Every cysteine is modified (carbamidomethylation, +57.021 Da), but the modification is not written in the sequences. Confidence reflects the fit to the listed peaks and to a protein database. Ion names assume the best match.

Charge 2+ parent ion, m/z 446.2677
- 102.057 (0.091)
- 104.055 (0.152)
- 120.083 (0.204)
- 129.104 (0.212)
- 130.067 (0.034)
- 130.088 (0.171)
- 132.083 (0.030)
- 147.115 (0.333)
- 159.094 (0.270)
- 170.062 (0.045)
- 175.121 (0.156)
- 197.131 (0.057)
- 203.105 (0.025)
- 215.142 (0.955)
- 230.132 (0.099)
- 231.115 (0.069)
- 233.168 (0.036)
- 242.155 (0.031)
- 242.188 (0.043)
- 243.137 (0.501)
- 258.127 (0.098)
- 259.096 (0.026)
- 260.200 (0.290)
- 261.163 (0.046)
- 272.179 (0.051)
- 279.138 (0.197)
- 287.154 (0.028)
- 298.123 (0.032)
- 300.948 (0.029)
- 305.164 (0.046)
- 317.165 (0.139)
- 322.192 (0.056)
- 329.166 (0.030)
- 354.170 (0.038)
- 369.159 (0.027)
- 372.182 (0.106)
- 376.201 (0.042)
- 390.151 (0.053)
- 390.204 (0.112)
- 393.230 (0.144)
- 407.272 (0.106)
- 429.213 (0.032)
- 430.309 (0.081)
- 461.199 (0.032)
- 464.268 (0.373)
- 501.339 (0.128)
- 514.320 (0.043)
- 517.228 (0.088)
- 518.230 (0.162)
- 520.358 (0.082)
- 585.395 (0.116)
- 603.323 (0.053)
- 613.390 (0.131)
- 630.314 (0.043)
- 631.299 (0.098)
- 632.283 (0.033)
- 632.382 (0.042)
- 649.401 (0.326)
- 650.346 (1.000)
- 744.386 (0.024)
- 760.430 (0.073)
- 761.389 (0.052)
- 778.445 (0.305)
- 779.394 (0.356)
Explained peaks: 147.115 -> y1+ +K, 260.200 -> y2+ +L, 407.272 -> y3+ +F, 520.358 -> y4+ +L, 649.401 -> y5+ +E, 778.445 -> y6+ +E, 243.137 -> b2+ +LE, 372.182 -> b3+ +E, 129.104 -> y1-H2O+, 130.088 -> y1-NH3+, 242.188 -> y2-H2O+, 760.430 -> y6-H2O+, 354.170 -> b3-H2O+, 215.142 -> a2+, 390.204 -> internal ELF, 102.057 -> Imm-E, 120.083 -> Imm-F
Hits:
#1 LEELFLK: 99%
Modified residues: none; Theoretical neutral mass: 890.5113 Da; Error: +10.7 ppm; Matched intensity: 44%; Backbone bonds with an ion: 6 of 6; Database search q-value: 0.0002; Protein match: ABC transporter ATP-binding protein (RAK27_17610, A0AAW9KBF9); Position in protein: 292-298; Neutral mass: 890.521 Da; Order not fixed by the main ion series: none
Probably mixed in: LEWAAFR/2 at m/z 446.74, with 175.121 -> y1+, 322.192 -> y2+, 393.230 -> y3+, 464.268 -> y4+, 650.346 -> y5+, 779.394 -> y6+

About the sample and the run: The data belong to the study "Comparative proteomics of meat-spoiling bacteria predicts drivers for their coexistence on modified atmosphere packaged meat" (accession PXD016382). Sample conditions: material: bacterial cells; medium: meat simulation medium; time: exponential growth phase. Protease: trypsin. The instrument in this experiment was Q Exactive HF-X; ions were fragmented by HCD.